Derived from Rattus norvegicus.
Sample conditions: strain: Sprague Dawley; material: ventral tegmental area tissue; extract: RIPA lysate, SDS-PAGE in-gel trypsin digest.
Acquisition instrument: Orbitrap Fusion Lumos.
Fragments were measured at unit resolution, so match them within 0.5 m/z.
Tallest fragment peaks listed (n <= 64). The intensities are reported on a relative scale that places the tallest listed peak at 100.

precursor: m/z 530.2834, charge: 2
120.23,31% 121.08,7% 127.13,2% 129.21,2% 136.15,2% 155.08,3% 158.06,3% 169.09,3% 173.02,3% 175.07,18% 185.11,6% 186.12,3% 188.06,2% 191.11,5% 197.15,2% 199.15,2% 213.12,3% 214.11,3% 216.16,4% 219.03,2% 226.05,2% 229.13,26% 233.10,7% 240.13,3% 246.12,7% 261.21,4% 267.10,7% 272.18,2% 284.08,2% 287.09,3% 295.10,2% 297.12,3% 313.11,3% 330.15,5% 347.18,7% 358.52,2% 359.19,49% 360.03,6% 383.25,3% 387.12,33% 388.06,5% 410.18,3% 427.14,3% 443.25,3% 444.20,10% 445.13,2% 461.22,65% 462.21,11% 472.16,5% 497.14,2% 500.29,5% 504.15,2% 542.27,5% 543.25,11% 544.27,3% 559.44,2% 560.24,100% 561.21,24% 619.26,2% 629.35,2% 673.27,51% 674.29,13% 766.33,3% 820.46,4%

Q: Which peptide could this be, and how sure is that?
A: {"(-nh3)-QGAFLVNTAR": "almost certain"}

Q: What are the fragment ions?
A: 120.23 -> immonium F, 158.06 -> y1-NH3, 169.09 -> b2, 175.07 -> y1, 229.13 -> y2-NH3, 240.13 -> b3, 246.12 -> y2, 330.15 -> y3-NH3, 347.18 -> y3, 359.19 -> a4, 387.12 -> b4, 388.06 -> b4 13C, 443.25 -> y4-H2O, 444.20 -> y4-NH3, 445.13 -> y4-NH3 13C, 461.22 -> y4, 462.21 -> y4 13C, 500.29 -> b5, 542.27 -> y5-H2O, 543.25 -> y5-NH3, 544.27 -> y5-NH3 13C, 560.24 -> y5, 561.21 -> y5 13C, 673.27 -> y6, 674.29 -> y6 13C, 820.46 -> y7

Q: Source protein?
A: C-terminal-binding protein 1 (Ctbp1, Q9Z2F5), residues 246 to 255.

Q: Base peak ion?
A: What appears at m/z 560.24 is y5, namely the last 5 residues (VNTAR), charge 1+.